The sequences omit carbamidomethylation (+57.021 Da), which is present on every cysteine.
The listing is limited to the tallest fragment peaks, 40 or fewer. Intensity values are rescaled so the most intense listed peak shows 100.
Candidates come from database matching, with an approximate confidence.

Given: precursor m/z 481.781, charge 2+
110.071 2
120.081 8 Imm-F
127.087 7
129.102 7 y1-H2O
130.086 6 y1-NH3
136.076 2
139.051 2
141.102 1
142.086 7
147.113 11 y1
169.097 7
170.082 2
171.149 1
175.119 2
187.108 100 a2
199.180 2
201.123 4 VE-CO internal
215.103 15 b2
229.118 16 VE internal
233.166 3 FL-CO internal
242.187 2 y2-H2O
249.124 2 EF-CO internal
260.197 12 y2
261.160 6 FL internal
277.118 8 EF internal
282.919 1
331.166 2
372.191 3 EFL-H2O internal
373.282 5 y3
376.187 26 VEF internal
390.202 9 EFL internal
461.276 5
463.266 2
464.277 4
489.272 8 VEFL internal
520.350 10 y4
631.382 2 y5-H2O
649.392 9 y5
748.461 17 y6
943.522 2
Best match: DVVEFLIK - secure, 99%
Calculated mass: 961.5484 Da; Explained intensity: 85%; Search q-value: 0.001; Protein: SFRICE_012784 (SFRICE_012784, A0A2H1V5N1); Protein positions: 218-225; Order not fixed by the main ion series: D1-V2

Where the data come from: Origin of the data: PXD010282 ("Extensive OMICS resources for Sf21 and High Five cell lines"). The study covers Spodoptera frugiperda and Trichoplusia ni. Sample conditions: strain: Sf21; material: cells; extract: tryptic peptides, high pH reversed-phase prefractionated; method: MaxQuant Andromeda peak list, HCD FTMS. enzyme=trypsin. Multiply charged fragments may be listed at their singly charged m/z, since the data were charge-deconvoluted.